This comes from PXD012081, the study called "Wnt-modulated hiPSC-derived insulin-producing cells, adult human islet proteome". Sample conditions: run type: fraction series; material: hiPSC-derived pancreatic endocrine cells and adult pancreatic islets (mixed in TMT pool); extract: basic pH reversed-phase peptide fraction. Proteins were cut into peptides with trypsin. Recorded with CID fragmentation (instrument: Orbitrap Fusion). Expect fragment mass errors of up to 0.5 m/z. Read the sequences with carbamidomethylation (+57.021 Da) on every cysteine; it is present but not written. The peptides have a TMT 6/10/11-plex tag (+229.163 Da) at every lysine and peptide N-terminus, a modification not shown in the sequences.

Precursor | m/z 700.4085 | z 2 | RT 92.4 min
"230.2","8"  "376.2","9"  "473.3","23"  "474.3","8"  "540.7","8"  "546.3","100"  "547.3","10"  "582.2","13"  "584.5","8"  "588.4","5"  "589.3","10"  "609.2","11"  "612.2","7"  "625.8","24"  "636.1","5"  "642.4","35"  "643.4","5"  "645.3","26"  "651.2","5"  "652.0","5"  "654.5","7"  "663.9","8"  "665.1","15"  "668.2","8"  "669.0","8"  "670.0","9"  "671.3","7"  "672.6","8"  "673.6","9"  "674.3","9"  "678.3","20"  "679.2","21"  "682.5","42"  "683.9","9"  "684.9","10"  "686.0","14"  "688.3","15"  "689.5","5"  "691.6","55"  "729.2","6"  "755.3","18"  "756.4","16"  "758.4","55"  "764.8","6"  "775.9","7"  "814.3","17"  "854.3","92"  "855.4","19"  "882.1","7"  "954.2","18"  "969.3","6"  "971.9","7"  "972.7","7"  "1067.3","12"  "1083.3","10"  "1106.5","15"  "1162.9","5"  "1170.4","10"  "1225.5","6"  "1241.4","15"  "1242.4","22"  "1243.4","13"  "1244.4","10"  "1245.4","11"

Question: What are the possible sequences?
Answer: SNDVLPVITGR (99%)

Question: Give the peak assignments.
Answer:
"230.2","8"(?)  "376.2","9"(?)  "473.3","23"(?)  "474.3","8"(?)  "540.7","8"(?)  "546.3","100"(b3)  "547.3","10"(b3 isotope)  "582.2","13"(?)  "584.5","8"(?)  "588.4","5"(?)  "589.3","10"(?)  "609.2","11"(?)  "612.2","7"(?)  "625.8","24"(?)  "636.1","5"(?)  "642.4","35"(y6)  "643.4","5"(y6 isotope)  "645.3","26"(b4)  "651.2","5"(?)  "652.0","5"(?)  "654.5","7"(?)  "663.9","8"(?)  "665.1","15"(?)  "668.2","8"(?)  "669.0","8"(?)  "670.0","9"(?)  "671.3","7"(?)  "672.6","8"(?)  "673.6","9"(?)  "674.3","9"(?)  "678.3","20"(?)  "679.2","21"(?)  "682.5","42"(?)  "683.9","9"(?)  "684.9","10"(?)  "686.0","14"(?)  "688.3","15"(?)  "689.5","5"(?)  "691.6","55"(p-H2O++)  "729.2","6"(?)  "755.3","18"(y7)  "756.4","16"(?)  "758.4","55"(b5)  "764.8","6"(?)  "775.9","7"(?)  "814.3","17"(?)  "854.3","92"(y8)  "855.4","19"(?)  "882.1","7"(?)  "954.2","18"(?)  "969.3","6"(?)  "971.9","7"(?)  "972.7","7"(?)  "1067.3","12"(?)  "1083.3","10"(?)  "1106.5","15"(?)  "1162.9","5"(?)  "1170.4","10"(?)  "1225.5","6"(?)  "1241.4","15"(?)  "1242.4","22"(?)  "1243.4","13"(?)  "1244.4","10"(?)  "1245.4","11"(?)

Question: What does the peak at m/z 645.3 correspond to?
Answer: m/z 645.3 represents b4, namely the first 4 residues (SNDV), charge 1+.

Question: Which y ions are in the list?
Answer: y6, y7 and y8.

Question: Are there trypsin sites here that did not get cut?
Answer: Missed cleavages: none.

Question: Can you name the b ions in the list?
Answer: b3, b4 and b5.